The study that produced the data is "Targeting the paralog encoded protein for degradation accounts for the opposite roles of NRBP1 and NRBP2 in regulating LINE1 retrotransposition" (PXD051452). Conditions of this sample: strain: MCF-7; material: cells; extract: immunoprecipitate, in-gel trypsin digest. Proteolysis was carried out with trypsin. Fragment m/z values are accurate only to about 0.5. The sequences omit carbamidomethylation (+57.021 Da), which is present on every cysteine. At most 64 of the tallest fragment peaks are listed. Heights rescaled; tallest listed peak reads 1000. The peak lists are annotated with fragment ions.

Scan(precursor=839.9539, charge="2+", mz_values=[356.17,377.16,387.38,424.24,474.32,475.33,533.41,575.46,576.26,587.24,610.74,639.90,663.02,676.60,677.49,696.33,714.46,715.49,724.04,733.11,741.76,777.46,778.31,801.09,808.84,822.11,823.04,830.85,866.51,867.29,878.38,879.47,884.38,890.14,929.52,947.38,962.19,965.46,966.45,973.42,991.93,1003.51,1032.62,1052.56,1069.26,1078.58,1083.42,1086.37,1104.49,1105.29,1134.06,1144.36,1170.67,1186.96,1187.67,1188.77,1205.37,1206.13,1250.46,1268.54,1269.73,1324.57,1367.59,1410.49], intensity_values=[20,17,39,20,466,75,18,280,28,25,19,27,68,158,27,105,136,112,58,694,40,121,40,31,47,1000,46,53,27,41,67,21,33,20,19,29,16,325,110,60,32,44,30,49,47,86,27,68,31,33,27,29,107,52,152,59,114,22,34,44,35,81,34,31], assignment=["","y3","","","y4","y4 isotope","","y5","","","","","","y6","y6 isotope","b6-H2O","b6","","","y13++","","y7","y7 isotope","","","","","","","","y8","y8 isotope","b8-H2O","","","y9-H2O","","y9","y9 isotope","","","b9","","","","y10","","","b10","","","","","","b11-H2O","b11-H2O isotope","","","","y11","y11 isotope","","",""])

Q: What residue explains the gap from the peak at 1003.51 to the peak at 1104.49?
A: Delta = 100.98; match: threonine (T) (residue mass 101.05).

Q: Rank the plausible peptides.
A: TLPVW[Trp->Kynurenin]ISTTTTPTTR, 90%

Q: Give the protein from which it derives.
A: Mucin-5B (MUC5B, Q9HC84), residues 2629 to 2643.

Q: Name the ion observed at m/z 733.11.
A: m/z 733.11 corresponds to y13++, i.e. the last 13 residues (PVWISTTTTPTTR), charge 2+.

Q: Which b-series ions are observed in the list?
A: b6, b9 and b10.